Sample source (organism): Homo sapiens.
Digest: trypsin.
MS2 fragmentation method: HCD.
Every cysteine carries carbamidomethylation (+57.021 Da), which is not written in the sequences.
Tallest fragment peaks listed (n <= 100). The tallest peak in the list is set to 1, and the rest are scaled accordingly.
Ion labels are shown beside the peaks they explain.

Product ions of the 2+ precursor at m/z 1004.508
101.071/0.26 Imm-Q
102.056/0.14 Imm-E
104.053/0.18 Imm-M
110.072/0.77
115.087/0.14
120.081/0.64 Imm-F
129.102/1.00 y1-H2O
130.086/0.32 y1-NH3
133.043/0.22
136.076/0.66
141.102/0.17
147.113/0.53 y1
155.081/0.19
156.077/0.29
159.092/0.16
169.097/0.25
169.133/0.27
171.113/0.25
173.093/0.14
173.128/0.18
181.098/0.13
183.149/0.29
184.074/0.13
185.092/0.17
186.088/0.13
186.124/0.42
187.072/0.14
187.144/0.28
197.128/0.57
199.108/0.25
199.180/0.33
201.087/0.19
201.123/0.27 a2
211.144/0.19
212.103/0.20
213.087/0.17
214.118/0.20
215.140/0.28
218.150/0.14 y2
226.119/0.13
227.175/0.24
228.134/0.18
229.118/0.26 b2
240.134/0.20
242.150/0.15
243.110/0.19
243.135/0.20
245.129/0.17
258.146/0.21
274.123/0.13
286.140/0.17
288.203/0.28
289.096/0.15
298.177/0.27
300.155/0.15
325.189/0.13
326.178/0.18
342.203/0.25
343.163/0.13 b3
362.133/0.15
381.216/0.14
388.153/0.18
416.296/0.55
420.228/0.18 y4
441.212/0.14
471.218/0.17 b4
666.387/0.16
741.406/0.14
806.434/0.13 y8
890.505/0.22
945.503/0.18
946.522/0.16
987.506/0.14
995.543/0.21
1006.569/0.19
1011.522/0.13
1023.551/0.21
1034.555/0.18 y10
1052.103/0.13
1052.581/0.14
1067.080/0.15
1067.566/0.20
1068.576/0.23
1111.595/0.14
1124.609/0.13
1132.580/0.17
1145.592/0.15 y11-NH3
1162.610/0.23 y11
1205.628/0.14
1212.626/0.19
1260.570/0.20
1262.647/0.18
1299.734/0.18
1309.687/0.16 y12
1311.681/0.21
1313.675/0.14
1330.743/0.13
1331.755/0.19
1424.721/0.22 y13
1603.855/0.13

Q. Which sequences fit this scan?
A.
- VENQLDFQDITSVVAMAK (confidence 0.99)

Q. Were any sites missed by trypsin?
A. There are none.

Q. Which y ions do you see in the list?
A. y1, y2, y4, y8, y10, y11, y12 and y13.

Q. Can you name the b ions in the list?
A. b2, b3 and b4.